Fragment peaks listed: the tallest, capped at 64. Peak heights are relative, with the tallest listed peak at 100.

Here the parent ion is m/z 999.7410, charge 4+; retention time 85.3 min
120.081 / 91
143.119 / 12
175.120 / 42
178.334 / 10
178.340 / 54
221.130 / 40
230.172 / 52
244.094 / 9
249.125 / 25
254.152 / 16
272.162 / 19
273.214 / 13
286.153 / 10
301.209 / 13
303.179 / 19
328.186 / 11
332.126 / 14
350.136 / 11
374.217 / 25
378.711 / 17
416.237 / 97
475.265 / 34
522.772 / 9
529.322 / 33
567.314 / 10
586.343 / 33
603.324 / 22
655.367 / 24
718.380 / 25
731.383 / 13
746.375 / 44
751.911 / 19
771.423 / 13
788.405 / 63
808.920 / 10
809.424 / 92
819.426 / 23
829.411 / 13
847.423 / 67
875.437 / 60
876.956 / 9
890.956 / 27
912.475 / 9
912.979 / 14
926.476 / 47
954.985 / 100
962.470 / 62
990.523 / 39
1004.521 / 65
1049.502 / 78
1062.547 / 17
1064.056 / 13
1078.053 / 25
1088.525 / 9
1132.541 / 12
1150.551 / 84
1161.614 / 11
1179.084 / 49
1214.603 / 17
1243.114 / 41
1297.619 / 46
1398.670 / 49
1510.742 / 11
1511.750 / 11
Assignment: (tmt)-ADIGC(cam)TPGSGK(tmt)DYAGVFSDAGLTFTSSSGQQTAQR (firm)
Elemental formula: C164[13C]8H269N45[15N]2O60S
Explained intensity: 86%
Protein match: Complement C3 (C3, P01024)
Species: Homo sapiens
Order taken from the database: P7-S9, G10-K11, S18-D19
Fragment annotation: 120.081 -> imm(F); 175.120 -> y1; 221.130 -> int. TF-CO; 230.172 -> whole tag; 244.094 -> int. DAG; 249.125 -> int. TF; 254.152 -> int. GLT-H2O; 272.162 -> int. GLT; 273.214 -> a1; 286.153 -> y2-NH3; 301.209 -> b1; 303.179 -> y2; 350.136 -> int. DYA; 374.217 -> y3; 416.237 -> b2; 475.265 -> y4; 529.322 -> b3; 586.343 -> b4; 603.324 -> y5; 718.380 -> a5; 731.383 -> y6; 746.375 -> b5; 751.911 -> b11²⁺; 771.423 -> int. PGSGK(tmt)D; 788.405 -> y7; 809.424 -> b12²⁺; 819.426 -> a6; 829.411 -> b6-H2O; 847.423 -> b6; 875.437 -> y8; 890.956 -> b13²⁺; 926.476 -> b14²⁺; 954.985 -> b15²⁺; 962.470 -> y9; 1004.521 -> b16²⁺; 1049.502 -> y10; 1078.053 -> b17²⁺; 1088.525 -> b9; 1132.541 -> y11-H2O; 1150.551 -> y11; 1179.084 -> b19²⁺; 1214.603 -> b20²⁺; 1243.114 -> b21²⁺; 1297.619 -> y12; 1398.670 -> y13; 1511.750 -> y14

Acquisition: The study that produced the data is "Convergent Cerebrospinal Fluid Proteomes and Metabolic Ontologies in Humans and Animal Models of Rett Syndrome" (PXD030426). The study's record names Homo sapiens and Rattus norvegicus. Digestion: trypsin. Peptides were fragmented with HCD and the spectra were recorded on Orbitrap Fusion Lumos.